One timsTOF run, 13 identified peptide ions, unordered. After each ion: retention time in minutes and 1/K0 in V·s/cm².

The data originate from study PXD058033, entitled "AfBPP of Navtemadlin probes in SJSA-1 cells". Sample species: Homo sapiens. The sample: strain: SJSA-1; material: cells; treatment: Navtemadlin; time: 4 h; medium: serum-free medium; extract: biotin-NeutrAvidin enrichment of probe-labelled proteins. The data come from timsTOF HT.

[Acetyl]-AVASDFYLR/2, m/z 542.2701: 16.1 min, 1/K0 0.924
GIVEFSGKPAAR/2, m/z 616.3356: 7.6 min, 1/K0 0.962
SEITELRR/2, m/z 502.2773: 5.2 min, 1/K0 0.915
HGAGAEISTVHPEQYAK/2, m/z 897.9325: 6.7 min, 1/K0 1.150
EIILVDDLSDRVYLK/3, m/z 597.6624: 17.2 min, 1/K0 0.891
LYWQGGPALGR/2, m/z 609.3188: 12.0 min, 1/K0 0.947
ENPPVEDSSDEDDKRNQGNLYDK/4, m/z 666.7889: 5.1 min, 1/K0 0.930
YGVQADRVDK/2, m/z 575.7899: 4.2 min, 1/K0 0.918
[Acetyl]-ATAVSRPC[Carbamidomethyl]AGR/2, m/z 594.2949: 4.7 min, 1/K0 0.924
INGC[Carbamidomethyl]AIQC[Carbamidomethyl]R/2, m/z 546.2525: 4.6 min, 1/K0 0.893
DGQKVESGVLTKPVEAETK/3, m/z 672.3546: 7.3 min, 1/K0 0.971
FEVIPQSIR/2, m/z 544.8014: 12.0 min, 1/K0 0.926
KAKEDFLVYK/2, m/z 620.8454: 7.7 min, 1/K0 0.972